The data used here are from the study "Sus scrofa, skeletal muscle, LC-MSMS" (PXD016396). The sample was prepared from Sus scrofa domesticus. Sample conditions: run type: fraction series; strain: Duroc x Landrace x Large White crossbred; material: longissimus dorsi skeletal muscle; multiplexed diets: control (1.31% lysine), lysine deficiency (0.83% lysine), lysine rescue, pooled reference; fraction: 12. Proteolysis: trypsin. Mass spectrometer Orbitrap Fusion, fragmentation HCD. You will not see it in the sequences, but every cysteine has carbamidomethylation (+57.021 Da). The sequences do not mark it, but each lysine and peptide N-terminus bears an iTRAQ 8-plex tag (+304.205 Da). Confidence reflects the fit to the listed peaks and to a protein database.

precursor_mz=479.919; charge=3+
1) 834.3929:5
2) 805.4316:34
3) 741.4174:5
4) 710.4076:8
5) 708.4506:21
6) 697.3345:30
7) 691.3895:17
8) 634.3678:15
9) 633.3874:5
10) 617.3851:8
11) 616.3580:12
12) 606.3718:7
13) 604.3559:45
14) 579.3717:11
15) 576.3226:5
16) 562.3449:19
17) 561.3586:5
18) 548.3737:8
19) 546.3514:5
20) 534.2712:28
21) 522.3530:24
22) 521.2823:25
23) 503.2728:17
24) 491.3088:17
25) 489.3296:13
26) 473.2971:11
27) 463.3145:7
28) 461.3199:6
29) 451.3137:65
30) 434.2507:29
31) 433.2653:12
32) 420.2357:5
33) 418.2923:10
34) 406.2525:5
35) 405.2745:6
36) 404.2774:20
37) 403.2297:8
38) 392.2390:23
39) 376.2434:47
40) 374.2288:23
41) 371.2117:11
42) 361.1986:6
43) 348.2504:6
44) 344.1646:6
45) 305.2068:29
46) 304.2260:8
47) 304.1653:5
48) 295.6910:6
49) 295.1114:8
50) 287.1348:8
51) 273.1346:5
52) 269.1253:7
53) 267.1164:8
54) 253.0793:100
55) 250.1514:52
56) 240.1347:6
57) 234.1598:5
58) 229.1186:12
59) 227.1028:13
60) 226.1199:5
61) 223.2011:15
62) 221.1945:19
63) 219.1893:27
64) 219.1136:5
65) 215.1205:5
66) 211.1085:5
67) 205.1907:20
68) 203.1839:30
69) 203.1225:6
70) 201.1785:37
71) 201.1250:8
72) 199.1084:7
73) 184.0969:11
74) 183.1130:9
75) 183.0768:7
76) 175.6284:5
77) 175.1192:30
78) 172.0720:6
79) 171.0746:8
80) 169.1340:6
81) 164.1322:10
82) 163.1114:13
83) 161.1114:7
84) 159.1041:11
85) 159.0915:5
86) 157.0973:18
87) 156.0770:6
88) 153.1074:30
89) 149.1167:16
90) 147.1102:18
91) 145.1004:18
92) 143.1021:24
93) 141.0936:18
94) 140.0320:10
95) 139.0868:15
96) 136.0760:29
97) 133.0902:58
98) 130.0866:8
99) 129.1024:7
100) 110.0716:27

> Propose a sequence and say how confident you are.
ALDHYMVER
Conf.: 0.99
Other possibilities: none close

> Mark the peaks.
110.0716,immonium H
136.0760,immonium Y
175.1192,y1
287.1348,y2-NH3
304.1653,y2
348.2504,a1
371.2117,b4²⁺
376.2434,b1
403.2297,y3
489.3296,b2
534.2712,y4
604.3559,b3
697.3345,y5
741.4174,b4
834.3929,y6

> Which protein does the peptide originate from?
Immunoglobulin-like and fibronectin type III domain-containing protein 1 (A0A8D0MV62), residues 675 to 683; the same sequence is also encoded elsewhere (other genes: 6).

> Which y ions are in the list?
y1, y2, y3, y4, y5 and y6.

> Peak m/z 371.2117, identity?
mz=371.2117; ion=b4²⁺; description=the first 4 residues (ALDH), charge 2+